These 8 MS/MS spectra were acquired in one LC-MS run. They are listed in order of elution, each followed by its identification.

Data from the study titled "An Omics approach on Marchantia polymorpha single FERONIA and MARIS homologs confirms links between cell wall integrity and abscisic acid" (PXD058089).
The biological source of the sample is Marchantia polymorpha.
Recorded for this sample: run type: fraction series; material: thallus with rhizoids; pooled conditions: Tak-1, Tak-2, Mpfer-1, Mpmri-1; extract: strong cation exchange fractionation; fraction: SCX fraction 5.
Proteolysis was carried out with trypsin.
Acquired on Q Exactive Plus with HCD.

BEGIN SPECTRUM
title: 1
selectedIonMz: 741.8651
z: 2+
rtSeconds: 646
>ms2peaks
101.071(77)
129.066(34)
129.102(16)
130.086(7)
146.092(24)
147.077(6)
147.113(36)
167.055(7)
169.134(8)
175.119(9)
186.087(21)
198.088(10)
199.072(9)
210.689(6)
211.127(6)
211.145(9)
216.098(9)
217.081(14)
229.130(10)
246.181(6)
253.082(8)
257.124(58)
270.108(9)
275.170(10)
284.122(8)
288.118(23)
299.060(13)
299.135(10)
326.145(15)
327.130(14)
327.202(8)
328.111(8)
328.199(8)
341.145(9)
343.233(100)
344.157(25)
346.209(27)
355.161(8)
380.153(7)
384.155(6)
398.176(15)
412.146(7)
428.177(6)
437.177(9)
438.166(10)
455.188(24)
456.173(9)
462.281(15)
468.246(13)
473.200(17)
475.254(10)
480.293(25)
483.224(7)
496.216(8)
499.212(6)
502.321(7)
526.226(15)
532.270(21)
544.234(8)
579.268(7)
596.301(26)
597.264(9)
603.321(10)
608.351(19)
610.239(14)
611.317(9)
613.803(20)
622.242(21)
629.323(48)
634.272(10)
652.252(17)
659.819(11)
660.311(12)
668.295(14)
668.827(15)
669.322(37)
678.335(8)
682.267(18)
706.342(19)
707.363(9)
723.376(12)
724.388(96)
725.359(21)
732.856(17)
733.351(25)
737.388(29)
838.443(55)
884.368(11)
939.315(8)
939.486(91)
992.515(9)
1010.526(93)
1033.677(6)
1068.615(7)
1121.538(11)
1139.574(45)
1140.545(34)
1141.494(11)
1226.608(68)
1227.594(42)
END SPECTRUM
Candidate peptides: {"AGQSEATTEQHPVK": "very high, 99%"}
PTMs: none; Precursor mass error: +3.1 ppm; Bonds covered: 13 of 13; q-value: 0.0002; Residues the ladder does not order: none
Assigned peaks: y1 (147.113), y2 (246.181), y3 (343.233), y4 (480.293), y5 (608.351), y6 (737.388), y7 (838.443), y8 (939.486), y9 (1010.526), y10 (1139.574), y11 (1226.608), y11^2 (613.803), y13^2 (706.342), b2 (129.066), b3 (257.124), b4 (344.157), b5 (473.200), b6 (544.234), y1-H2O (129.102), y1-NH3 (130.086), y4-H2O (462.281), y9-H2O (992.515), y12-H2O^2 (668.827), y12-NH3^2 (669.322), b4-H2O (326.145), b4-NH3 (327.130), b5-H2O (455.188), b5-NH3 (456.173), b6-H2O (526.226), a2 (101.071), a3 (229.130), precursor-H2O^2 (732.856), precursor-NH3^2 (733.351), internal-GQ (186.087), internal-QS-H2O (198.088), internal-SE-H2O (199.072), internal-QS (216.098), internal-SE (217.081), internal-SEA-H2O (270.108), internal-SEA (288.118), internal-TEQH (496.216)

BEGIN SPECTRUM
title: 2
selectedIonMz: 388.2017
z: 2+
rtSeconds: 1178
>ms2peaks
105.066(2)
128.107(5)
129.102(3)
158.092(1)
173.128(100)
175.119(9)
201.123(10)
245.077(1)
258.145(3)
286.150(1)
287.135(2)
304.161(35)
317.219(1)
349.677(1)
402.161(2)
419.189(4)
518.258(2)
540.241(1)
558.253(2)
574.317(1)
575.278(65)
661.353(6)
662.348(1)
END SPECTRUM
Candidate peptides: {"SIGVDER": "very high, 99%"}
PTMs: none; Precursor mass error: +2.1 ppm; Bonds covered: 5 of 6; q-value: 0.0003; Protein's organism: Marchantia polymorpha; Residues the ladder does not order: S1-I2
Assigned peaks: y1 (175.119), y2 (304.161), y3 (419.189), y4 (518.258), y5 (575.278), b2 (201.123), b3 (258.145), y1-NH3 (158.092), y2-H2O (286.150), y2-NH3 (287.135), y3-NH3 (402.161), y5-NH3 (558.253), a2 (173.128), internal-DE (245.077)

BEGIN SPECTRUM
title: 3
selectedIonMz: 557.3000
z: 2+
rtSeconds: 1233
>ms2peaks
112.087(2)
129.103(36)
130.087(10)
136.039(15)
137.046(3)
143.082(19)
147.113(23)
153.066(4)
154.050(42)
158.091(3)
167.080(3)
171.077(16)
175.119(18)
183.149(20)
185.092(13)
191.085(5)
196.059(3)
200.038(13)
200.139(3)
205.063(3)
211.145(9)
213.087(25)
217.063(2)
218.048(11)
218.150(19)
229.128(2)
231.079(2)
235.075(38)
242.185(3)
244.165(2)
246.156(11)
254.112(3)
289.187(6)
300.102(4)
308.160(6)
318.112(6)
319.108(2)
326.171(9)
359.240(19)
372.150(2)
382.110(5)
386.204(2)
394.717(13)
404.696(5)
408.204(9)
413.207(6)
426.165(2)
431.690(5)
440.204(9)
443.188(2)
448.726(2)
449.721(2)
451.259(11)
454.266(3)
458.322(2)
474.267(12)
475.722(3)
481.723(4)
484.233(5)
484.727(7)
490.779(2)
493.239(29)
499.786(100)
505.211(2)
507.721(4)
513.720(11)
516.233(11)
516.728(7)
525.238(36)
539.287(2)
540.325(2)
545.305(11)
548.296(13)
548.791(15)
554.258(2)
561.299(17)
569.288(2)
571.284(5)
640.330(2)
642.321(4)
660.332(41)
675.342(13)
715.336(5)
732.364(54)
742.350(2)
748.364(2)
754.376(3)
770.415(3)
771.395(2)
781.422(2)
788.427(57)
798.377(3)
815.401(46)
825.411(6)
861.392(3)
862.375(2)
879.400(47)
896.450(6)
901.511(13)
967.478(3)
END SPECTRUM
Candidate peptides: {"DPIKDANAAAK": "very high, 99%"}
PTMs: none; Precursor mass error: +2.6 ppm; Bonds covered: 10 of 10; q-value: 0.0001; Protein's organism: Marchantia polymorpha; Residues the ladder does not order: none
Assigned peaks: y1 (147.113), y2 (218.150), y3 (289.187), y5 (474.267), y6 (545.305), y7 (660.332), y8 (788.427), y8^2 (394.717), y9 (901.511), y9^2 (451.259), y10^2 (499.786), b2 (213.087), b3 (326.171), b4 (454.266), b5 (569.288), b6 (640.330), b7 (754.376), b8 (825.411), b8^2 (413.207), b9 (896.450), b9^2 (448.726), b10 (967.478), y1-H2O (129.103), y1-NH3 (130.087), y2-H2O (200.139), y7-H2O (642.321), y8-H2O (770.415), y8-NH3 (771.395), y8-NH3^2 (386.204), y10-H2O^2 (490.779), b3-H2O (308.160), b8-NH3^2 (404.696), a2 (185.092), precursor-H2O^2 (548.296), precursor-NH3^2 (548.791), internal-DANA (372.150)
Probably co-isolated: SM[+15.9949]M[+15.9949]GNSDLAR (2+, m/z 557.24): y1 (175.119), b2 (235.075), y2 (246.156), y3 (359.240), b3 (382.110), y5 (561.299), y6 (675.342), y7 (732.364), y8 (879.400)

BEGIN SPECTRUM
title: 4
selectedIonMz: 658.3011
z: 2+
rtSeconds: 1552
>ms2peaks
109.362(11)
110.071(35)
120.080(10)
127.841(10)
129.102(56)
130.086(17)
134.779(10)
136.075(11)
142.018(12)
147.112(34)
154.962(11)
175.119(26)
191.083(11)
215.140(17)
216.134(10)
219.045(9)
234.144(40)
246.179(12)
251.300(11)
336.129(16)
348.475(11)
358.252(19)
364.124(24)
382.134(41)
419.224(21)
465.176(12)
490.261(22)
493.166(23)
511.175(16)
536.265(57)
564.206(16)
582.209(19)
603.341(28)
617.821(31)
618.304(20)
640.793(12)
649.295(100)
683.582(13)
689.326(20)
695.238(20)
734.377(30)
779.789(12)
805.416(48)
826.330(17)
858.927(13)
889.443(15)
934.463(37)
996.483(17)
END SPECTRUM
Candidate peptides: {"EDHEAMLAGGASK": "very high, 99%"}
PTMs: none; Precursor mass error: +0.2 ppm; Bonds covered: 9 of 12; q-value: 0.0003; Residues the ladder does not order: E1-D2, G9-A11
Assigned peaks: y1 (147.112), y2 (234.144), y5 (419.224), y6 (490.261), y7 (603.341), y8 (734.377), y9 (805.416), y10 (934.463), y11^2 (536.265), b3 (382.134), b4 (511.175), b5 (582.209), b7 (826.330), y1-H2O (129.102), y1-NH3 (130.086), y2-H2O (216.134), b3-H2O (364.124), b4-H2O (493.166), b5-H2O (564.206), b6-H2O (695.238), precursor-H2O^2 (649.295), immonium H (110.071)

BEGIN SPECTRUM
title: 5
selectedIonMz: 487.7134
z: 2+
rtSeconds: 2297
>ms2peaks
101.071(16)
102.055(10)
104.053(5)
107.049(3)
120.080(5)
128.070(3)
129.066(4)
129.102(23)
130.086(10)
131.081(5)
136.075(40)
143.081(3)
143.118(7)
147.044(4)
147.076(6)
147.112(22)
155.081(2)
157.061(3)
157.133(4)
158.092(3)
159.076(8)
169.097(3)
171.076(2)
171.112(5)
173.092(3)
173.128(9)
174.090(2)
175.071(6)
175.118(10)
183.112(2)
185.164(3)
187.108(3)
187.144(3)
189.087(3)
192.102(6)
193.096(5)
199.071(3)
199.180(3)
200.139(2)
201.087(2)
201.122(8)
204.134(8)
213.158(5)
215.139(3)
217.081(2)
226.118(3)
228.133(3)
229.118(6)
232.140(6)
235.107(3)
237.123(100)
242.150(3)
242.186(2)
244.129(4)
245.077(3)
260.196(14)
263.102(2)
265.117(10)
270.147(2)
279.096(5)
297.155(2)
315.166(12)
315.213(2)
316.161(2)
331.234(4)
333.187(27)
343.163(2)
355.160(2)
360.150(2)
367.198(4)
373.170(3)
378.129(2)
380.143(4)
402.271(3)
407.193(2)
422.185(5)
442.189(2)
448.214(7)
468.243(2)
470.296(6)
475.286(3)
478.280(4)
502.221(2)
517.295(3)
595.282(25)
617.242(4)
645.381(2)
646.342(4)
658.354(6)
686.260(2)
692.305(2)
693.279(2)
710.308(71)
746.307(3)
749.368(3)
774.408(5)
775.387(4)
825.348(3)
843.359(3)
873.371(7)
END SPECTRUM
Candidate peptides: {"TYDFDTGR": "very high, 99%"}
PTMs: none; Precursor mass error: -1.9 ppm; Bonds covered: 7 of 7; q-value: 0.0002; Residues the ladder does not order: none
Assigned peaks: y1 (175.118), y2 (232.140), y3 (333.187), y4 (448.214), y5 (595.282), y6 (710.308), y7 (873.371), b2 (265.117), b3 (380.143), y1-NH3 (158.092), y3-NH3 (316.161), y6-NH3 (693.279), a2 (237.123), internal-TG-CO (131.081), internal-TG (159.076), internal-DT-CO (189.087), internal-DT-H2O (199.071), internal-DT (217.081), internal-DF-CO (235.107), internal-DF (263.102), internal-YD (279.096), internal-DFD (378.129), immonium F (120.080), immonium Y (136.075)

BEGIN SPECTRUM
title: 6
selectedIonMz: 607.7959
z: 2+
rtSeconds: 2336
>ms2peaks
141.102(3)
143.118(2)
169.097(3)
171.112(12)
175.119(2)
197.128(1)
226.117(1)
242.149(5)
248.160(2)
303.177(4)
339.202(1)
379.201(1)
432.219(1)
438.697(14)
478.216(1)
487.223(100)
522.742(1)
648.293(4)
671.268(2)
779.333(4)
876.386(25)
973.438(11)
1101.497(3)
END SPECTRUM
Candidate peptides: {"LGAPPMSEEQR": "very high, 99%"}
PTMs: none; Precursor mass error: +0.9 ppm; Bonds covered: 9 of 10; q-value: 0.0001; Residues the ladder does not order: S7-E8
Assigned peaks: y1 (175.119), y2 (303.177), y3 (432.219), y5 (648.293), y6 (779.333), y7 (876.386), y7^2 (438.697), y8 (973.438), y8^2 (487.223), y9^2 (522.742), y10 (1101.497), b2 (171.112), b3 (242.149), b4 (339.202), y8-H2O^2 (478.216), a2 (143.118), internal-AP-CO (141.102), internal-AP (169.097), internal-GAP (226.117), internal-PPMSEE (671.268)

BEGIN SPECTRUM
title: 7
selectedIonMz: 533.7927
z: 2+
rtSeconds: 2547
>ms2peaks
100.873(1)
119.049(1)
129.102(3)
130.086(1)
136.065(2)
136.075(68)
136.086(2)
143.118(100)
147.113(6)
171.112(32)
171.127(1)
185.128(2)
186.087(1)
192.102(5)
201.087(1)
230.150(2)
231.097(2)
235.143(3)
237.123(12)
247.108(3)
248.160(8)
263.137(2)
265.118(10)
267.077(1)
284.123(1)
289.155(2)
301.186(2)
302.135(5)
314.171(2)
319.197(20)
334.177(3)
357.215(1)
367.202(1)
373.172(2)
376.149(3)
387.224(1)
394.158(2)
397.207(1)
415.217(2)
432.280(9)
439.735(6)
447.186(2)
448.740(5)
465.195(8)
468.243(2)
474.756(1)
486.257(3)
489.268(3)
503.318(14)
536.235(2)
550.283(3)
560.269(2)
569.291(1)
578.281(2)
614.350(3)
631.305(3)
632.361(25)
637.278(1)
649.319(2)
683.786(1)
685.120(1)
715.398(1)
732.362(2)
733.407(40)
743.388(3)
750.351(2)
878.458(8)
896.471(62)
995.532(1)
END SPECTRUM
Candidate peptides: {"AVYTEAIATK": "very high, 99%"}
PTMs: none; Precursor mass error: +0.2 ppm; Bonds covered: 9 of 9; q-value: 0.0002; Protein's organism: Marchantia polymorpha; Residues the ladder does not order: none
Assigned peaks: y1 (147.113), y2 (248.160), y3 (319.197), y4 (432.280), y5 (503.318), y6 (632.361), y7 (733.407), y8 (896.471), y8^2 (448.740), y9 (995.532), b2 (171.112), b3 (334.177), y1-H2O (129.102), y1-NH3 (130.086), y2-H2O (230.150), y3-H2O (301.186), y6-H2O (614.350), y7-H2O (715.398), y8-H2O (878.458), y8-H2O^2 (439.735), y9-H2O^2 (489.268), a2 (143.118), internal-AI (185.128), internal-EA (201.087), internal-TE (231.097), internal-VY-CO (235.143), internal-YT-CO (237.123), internal-YT-H2O (247.108), internal-VY (263.137), internal-YT (265.118), internal-TEA-H2O (284.123), internal-TEA (302.135), internal-EAI (314.171), internal-AIAT (357.215), internal-YTE-H2O (376.149), internal-YTE (394.158), internal-TEAI (415.217), internal-YTEA (465.195), immonium Y (136.075)

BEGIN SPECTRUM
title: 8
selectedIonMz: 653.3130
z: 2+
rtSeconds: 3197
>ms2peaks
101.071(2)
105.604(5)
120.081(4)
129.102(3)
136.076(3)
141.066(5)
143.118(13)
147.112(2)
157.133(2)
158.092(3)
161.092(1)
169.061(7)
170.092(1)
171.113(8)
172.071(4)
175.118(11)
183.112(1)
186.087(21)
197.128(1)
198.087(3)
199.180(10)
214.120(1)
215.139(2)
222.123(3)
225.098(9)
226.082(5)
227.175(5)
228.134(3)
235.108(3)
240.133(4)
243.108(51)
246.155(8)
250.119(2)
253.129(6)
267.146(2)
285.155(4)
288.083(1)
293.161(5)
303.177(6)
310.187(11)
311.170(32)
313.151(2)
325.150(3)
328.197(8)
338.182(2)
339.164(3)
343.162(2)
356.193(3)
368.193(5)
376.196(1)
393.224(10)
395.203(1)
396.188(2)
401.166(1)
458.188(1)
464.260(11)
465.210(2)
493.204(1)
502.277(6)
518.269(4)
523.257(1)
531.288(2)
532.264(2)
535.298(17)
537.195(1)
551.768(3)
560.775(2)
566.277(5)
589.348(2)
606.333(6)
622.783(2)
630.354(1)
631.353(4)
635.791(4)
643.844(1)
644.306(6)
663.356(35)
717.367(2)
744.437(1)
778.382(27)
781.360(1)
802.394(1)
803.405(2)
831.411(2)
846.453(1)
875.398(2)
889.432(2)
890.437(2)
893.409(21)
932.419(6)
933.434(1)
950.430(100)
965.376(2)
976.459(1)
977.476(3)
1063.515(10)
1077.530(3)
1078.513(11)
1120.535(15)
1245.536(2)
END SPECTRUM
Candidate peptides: {"ANGLGDDGAAAFAR": "very high, 99%"}
PTMs: none; Precursor mass error: +0.4 ppm; Bonds covered: 12 of 13; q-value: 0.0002; Residues the ladder does not order: A1-N2
Assigned peaks: y1 (175.118), y2 (246.155), y3 (393.224), y4 (464.260), y5 (535.298), y6 (606.333), y7 (663.356), y8 (778.382), y9 (893.409), y10 (950.430), y11 (1063.515), y11^2 (532.264), y12 (1120.535), y12^2 (560.775), b2 (186.087), b3 (243.108), b4 (356.193), y3-NH3 (376.196), y5-NH3 (518.269), y9-H2O (875.398), y10-H2O (932.419), y11-H2O^2 (523.257), y12-H2O^2 (551.768), b2-NH3 (169.061), b3-H2O (225.098), b3-NH3 (226.082), b4-H2O (338.182), b4-NH3 (339.164), b5-H2O (395.203), b5-NH3 (396.188), a2 (158.092), a4 (328.197), precursor-H2O^2 (644.306), internal-GL-CO (143.118), internal-GL (171.113), internal-NG (172.071), internal-AAA (214.120), internal-GLG (228.134), internal-NGL (285.155), internal-GDD (288.083), internal-GLGD (343.162), internal-LGDD (401.166), immonium F (120.081)